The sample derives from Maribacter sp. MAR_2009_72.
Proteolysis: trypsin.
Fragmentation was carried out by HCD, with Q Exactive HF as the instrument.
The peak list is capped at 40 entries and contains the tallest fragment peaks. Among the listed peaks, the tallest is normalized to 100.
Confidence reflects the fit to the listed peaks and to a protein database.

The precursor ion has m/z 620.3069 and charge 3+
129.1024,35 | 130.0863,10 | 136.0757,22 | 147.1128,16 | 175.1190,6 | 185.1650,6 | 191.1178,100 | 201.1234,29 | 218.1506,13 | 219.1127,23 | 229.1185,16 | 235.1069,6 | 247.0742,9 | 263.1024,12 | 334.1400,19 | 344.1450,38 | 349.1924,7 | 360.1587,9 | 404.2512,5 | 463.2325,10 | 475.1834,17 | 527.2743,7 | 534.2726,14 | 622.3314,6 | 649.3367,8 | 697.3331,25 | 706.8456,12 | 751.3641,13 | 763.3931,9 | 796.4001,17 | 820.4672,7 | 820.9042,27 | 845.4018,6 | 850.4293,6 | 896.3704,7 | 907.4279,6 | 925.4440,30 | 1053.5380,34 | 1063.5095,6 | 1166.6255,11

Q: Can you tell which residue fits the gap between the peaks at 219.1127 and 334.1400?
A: They sit 115.0273 apart, and that matches aspartate (D) (residue mass 115.0269).

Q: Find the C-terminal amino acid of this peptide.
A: Residue: lysine (K).

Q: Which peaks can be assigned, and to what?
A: y1-H2O 129.10; y1-NH3 130.09; Imm-Y 136.08; y1 147.11; a2 191.12; y2-NH3 201.12; y2 218.15; b2 219.11; int DI 229.12; int YA 235.11; int DM 247.07; int FD 263.10; b3 334.14; int DID 344.15; y3 349.19; int IDM 360.16; y4 463.23; int DIDM 475.18; y9++ 527.27; y5 534.27; y11++ 649.34; y6 697.33; y12++ 706.85; y13++ 763.39; y7 796.40; y14++ 820.90; y8-H2O 907.43; y8 925.44; y9 1053.54; b9 1063.51; y10 1166.63

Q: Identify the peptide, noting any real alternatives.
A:
1) AFDIDMIKEVYANMAK (prob. 99%)

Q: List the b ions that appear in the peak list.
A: b2, b3 and b9.

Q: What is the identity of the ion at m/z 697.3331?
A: m/z 697.3331 is assigned as y6, that is, the last 6 residues (YANMAK), charge 1+.

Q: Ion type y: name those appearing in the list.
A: y1, y2, y3, y4, y5, y6, y7, y8, y9, y10, y11, y12, y13 and y14.